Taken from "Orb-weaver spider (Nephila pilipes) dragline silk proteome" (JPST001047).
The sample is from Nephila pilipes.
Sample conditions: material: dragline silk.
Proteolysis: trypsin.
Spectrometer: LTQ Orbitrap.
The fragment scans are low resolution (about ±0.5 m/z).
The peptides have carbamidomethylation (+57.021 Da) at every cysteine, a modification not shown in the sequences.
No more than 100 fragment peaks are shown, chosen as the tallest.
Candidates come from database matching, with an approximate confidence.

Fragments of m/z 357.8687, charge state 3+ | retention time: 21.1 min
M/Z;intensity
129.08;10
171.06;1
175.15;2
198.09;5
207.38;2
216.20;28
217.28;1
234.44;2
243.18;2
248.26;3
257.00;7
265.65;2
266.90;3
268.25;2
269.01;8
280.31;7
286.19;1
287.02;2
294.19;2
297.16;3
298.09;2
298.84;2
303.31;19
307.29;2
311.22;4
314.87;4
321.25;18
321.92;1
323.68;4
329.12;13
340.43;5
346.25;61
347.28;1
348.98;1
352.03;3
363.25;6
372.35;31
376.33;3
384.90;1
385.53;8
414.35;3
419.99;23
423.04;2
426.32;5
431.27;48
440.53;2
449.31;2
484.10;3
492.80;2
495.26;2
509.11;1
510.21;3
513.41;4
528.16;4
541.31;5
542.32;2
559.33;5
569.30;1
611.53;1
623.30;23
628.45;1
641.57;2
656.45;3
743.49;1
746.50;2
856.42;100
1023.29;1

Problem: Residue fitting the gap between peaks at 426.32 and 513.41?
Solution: The observed gap, 87.09, agrees with the residue mass of serine (S), 87.03.

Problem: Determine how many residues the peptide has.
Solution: 9 residues in total.

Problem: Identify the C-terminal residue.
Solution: Residue: arginine (R).

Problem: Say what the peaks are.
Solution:
175.15  y1 +R
303.31  y2 +Q
431.27  y3 +Q
559.33  y4 +Q
280.31  y4++
323.68  y5++ +S
372.35  y6++ +P
856.42  y7 +I
492.80  y8++ +K
216.20  b2 +SK
426.32  b4 +IP
513.41  b5 +S
321.25  b6++ +Q
385.53  b7++ +Q
449.31  b8++ +Q
419.99  y7-H2O++
198.09  b2-H2O
311.22  b3-H2O
623.30  b6-H2O
376.33  b7-H2O++
329.12  b3 or y8+++
352.03  p-H2O+++

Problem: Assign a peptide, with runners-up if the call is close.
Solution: SKIPSQQQR
ID confidence: confident, 99%

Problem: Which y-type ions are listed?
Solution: y1, y2, y3, y4, y5, y6, y7 and y8.

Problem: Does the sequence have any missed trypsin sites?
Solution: 1, located after K2.

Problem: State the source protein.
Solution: Tubuliform egg casing silk strands structural domain-containing protein (NPIL_571941, A0A8X6MY14), residues 538 to 546.

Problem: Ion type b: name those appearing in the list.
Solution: b2, b4, b5, b6, b7 and b8.